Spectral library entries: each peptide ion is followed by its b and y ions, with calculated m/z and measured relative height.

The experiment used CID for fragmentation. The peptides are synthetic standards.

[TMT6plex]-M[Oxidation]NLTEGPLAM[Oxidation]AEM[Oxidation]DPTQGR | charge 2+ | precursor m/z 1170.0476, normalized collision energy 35
558.299 100 y(5)
820.362 5 y(7)
834.423 18 b(5)
891.444 9 b(6)
1020.441 5 y(9)
1101.581 9 b(8)
1448.651 5 y(13)
1505.672 18 y(14)
1781.796 23 b(14)

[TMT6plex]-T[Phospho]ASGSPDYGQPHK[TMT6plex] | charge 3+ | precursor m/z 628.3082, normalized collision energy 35
257.171 17 y(2)^2
305.697 67 y(3)^2
369.727 1 y(4)^2
376.276 35 y(1)
398.237 7 y(5)^2
411.184 7 b(1)
479.769 100 y(6)^2
482.221 3 b(2)
513.335 18 y(2)
537.282 2 y(7)^2
569.253 2 b(3)
585.809 8 y(8)^2
610.387 92 y(3)
657.836 3 y(10)^2
701.352 5 y(11)^2
713.307 9 b(5)
736.870 20 y(12)^2
738.446 4 y(4)
754.324 5 b(12)^2
795.467 5 y(5)
810.360 2 b(6)
925.387 43 b(7)
958.531 1 y(6)
1088.450 3 b(8)
1145.471 4 b(9)
1273.530 13 b(10)

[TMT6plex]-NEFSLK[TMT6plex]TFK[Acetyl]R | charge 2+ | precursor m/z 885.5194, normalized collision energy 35
344.213 22 b(1)
345.224 10 y(2)
473.256 52 b(2)
492.293 10 y(3)
532.345 7 y(6)^2
575.861 10 y(7)^2
589.353 14 b(6)^2
593.341 33 y(4)
620.324 24 b(3)
639.877 19 b(7)^2
649.395 56 y(8)^2
707.356 35 b(4)
713.411 27 b(8)^2
713.916 24 y(9)^2
798.464 100 b(9)^2
820.440 32 b(5)
950.598 33 y(5)
1063.682 23 y(6)
1150.715 38 y(7)
1177.698 30 b(6)
1278.746 10 b(7)
1297.783 62 y(8)
1425.814 10 b(8)
1426.826 27 y(9)
1595.920 45 b(9)

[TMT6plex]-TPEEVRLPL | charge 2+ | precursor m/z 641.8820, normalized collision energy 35
229.155 10 y(2)
331.218 38 b(1)
342.239 3 y(3)
471.266 70 b(6)^2
476.777 2 y(8)^2
498.340 4 y(4)
527.808 26 b(7)^2
557.313 20 b(3)
576.335 29 b(8)^2
597.408 81 y(5)
686.356 69 b(4)
726.451 16 y(6)
785.424 7 b(5)
855.493 2 y(7)
941.525 3 b(6)
952.546 100 y(8)
1054.609 5 b(7)